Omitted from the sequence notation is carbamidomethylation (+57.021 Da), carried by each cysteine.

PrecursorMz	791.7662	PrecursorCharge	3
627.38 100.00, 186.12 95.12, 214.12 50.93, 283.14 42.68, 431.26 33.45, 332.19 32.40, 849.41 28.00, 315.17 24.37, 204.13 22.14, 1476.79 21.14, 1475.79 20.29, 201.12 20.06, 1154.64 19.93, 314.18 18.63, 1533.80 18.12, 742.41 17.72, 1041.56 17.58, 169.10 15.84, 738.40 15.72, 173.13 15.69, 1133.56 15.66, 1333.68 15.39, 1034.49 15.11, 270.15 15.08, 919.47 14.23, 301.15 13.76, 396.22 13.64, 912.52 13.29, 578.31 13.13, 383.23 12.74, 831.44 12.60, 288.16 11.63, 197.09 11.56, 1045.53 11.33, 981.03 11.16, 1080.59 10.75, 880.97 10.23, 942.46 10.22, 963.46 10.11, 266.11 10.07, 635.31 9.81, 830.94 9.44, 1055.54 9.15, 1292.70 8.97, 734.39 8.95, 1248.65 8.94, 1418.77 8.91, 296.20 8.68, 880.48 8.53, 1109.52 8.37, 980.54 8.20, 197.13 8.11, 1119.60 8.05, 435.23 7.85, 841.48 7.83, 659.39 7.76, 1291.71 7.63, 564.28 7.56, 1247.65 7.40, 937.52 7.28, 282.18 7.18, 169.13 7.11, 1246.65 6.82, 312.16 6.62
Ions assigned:
627.38	y6+
186.12	a2+
214.12	b2+
283.14	b3-H2O+
431.26	y4+
332.19	y3+
315.17	y3-NH3+
204.13	y2+
1476.79	y14+ isotope
1475.79	y14+
201.12	internal SL
1154.64	y11+
314.18	y3-H2O+
742.41	y7+
1041.56	y10+
738.40	y14++
173.13	internal SL-CO
270.15	internal SLS-H2O
301.15	b3+
396.22	b4-H2O+
912.52	y9+
831.44	y16++ isotope
288.16	internal SLS
197.09	b2-NH3+
981.03	y19++ isotope
1080.59	y21++
635.31	internal PSHLEA
830.94	y16++
296.20	internal PVV
880.48	y17++
980.54	y19++
197.13	internal PV
435.23	internal PSHL
841.48	y8+
1291.71	y12+
564.28	internal PSHLE
169.13	internal PV-CO
312.16	internal VDP
Best candidate: NVSLSLVANPSHLEAVDPVVQGK [99%]
Chemical formula: C104H173N29O34; Monoisotopic mass: 2372.2700 Da; Intensity explained: 72%; Bonds covered: 16 of 22; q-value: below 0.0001; Protein's organism: Mytilus edulis; Neutral mass: 2372.277 Da; Order not shown by the fragments: N1-V2, S5-L6, A8-N9, P10-S11, P18-V19, G22-K23

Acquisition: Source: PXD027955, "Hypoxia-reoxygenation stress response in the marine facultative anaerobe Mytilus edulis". Origin (species): Mytilus edulis. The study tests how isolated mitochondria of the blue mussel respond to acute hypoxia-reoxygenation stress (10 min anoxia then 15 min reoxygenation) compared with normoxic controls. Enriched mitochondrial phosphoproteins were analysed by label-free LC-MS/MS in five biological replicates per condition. Proteins were digested with trypsin. Source instrument: Q Exactive.